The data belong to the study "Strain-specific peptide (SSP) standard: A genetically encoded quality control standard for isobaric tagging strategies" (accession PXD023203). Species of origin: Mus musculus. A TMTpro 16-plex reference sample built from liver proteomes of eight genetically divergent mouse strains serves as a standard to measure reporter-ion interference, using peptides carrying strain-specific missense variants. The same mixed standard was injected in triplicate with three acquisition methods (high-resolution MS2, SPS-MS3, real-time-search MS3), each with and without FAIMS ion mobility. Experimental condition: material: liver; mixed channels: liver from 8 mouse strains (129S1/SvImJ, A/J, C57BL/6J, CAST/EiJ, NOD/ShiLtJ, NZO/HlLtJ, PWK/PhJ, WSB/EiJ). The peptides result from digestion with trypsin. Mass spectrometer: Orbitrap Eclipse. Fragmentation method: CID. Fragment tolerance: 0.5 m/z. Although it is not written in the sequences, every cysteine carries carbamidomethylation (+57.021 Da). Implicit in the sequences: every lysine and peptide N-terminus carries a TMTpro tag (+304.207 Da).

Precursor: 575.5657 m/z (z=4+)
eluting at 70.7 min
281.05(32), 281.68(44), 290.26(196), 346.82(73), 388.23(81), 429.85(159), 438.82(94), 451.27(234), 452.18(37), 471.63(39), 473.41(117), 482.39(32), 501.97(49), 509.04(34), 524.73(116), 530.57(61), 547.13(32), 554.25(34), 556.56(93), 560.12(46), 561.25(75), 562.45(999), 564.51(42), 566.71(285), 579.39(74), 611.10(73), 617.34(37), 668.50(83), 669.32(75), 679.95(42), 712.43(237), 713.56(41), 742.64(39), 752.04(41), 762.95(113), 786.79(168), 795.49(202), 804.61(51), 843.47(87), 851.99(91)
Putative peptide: VVGNTTSGSYSYSIQK - 0.99
PTMs: only the fixed ones | Monoisotopic mass: 2298.2353 Da | Precursor mass error: -0.7 ppm | Protein: Dimethylglycine dehydrogenase, mitochondrial (Dmgdh, Q9DBT9)
What each peak is:
- y2²⁺, 290.26
- y3²⁺, 346.82
- b5²⁺, 388.23
- b6²⁺, 438.82
- y1, 451.27
- y1 iso1, 452.18
- y2-NH3, 562.45
- y2, 579.39
- y10²⁺, 712.43
- y11²⁺, 762.95
- b13-H2O²⁺, 795.49
- b14-H2O²⁺, 851.99